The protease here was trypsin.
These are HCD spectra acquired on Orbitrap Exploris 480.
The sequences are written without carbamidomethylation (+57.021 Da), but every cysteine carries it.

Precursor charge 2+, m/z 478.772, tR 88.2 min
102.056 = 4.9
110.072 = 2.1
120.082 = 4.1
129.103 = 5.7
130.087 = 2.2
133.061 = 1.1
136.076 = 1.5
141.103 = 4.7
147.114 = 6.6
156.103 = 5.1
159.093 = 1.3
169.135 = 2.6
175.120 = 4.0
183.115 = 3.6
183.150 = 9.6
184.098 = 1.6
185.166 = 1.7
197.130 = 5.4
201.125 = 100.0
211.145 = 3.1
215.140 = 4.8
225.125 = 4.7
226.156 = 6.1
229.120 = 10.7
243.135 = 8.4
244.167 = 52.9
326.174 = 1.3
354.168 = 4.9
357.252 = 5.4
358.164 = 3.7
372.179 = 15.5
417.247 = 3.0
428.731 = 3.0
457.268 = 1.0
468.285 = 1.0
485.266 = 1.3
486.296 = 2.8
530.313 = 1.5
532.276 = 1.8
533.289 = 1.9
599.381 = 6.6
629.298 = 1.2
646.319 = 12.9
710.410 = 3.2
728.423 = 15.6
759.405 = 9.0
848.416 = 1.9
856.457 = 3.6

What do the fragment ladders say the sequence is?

The precursor at m/z 478.772 with charge 2+ has a neutral mass of 955.529 Da.

Starting from water plus a proton (19.018), the y series reads from the C-terminus:
y1 147.114: +128.096 = K
y2 244.167: +97.053 = P
y3 357.252: +113.085 = L/I
y4 486.296: +129.044 = E
y5 599.381: +113.085 = L/I
y6 728.423: +129.042 = E
From the final y ion to the full peptide (MH+): 228.11 = possibly D + L/I, or E + V (order not shown)

b series, reading in from the N-terminus, initial value a proton (1.007):
b2 229.120: +228.113 = possibly D + L/I, or E + V, or M + P (order not shown)
b3 358.164: +129.044 = E

What the steps support is (228.113 Da)ELELPK; they leave the rest open. Any L could be I.

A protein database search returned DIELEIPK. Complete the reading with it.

DI weighs 228.111, for the gap of 228.113.
The peptide's calculated mass is 955.523 Da.

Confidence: 99%
Matched peaks: E immonium (102.06); y1-H2O (129.10); y1-NH3 (130.09); y1 (147.11); internal IP-CO (183.15); a2 (201.13); internal IP (211.15); internal IE-CO (215.14); internal IE-H2O (225.13); y2-H2O (226.16); b2 (229.12); internal IE (243.14); y2 (244.17); internal ELE-H2O (354.17); y3 (357.25); b3 (358.16); internal ELE (372.18); y4-H2O (468.29); internal IELE (485.27); y4 (486.30); y5 (599.38); y6-H2O (710.41); y6 (728.42)